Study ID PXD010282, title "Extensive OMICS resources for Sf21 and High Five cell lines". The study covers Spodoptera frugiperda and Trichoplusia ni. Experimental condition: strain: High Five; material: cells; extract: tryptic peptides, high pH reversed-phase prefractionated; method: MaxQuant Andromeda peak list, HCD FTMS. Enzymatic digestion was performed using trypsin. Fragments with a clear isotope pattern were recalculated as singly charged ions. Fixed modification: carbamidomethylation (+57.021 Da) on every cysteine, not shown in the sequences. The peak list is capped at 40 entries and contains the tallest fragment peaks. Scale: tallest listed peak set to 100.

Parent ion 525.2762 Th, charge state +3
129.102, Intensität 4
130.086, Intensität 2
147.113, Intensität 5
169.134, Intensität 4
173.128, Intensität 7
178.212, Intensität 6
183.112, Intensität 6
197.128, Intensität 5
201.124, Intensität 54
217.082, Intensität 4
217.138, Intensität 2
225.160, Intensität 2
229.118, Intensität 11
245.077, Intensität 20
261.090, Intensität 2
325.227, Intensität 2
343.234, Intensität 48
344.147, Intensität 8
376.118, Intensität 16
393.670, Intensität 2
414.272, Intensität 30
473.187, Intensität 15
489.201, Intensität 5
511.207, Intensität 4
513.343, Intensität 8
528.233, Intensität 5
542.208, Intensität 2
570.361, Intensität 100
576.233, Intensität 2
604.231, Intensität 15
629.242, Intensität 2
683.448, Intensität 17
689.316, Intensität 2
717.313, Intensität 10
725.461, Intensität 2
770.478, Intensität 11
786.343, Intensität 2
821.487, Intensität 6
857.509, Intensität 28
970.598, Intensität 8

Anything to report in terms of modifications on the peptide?
Nope.

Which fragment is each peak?
147.113,y(1) +K
343.234,y(3) +PV
414.272,y(4) +A
513.343,y(5) +V
570.361,y(6) +G
683.448,y(7) +L
770.478,y(8) +S
857.509,y(9) +S
970.598,y(10) +L
229.118,b(2) +DL
344.147,b(3) +D
473.187,b(4) +E
604.231,b(5) +M
717.313,b(6) +L
129.102,y(1)-H2O
130.086,y(1)-NH3
325.227,y(3)-H2O
786.343,b(7)-H2O
201.124,a(2)
576.233,a(5)
689.316,a(6)
169.134,int. PV-CO
197.128,int. PV
217.082,int. DE-CO
245.077,int. DE
261.090,int. EM
376.118,int. DEM
489.201,int. LDEM

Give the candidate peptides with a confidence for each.
DLDEMLSSLGVAPVK
Posterior probability: 0.99
Alternatives: none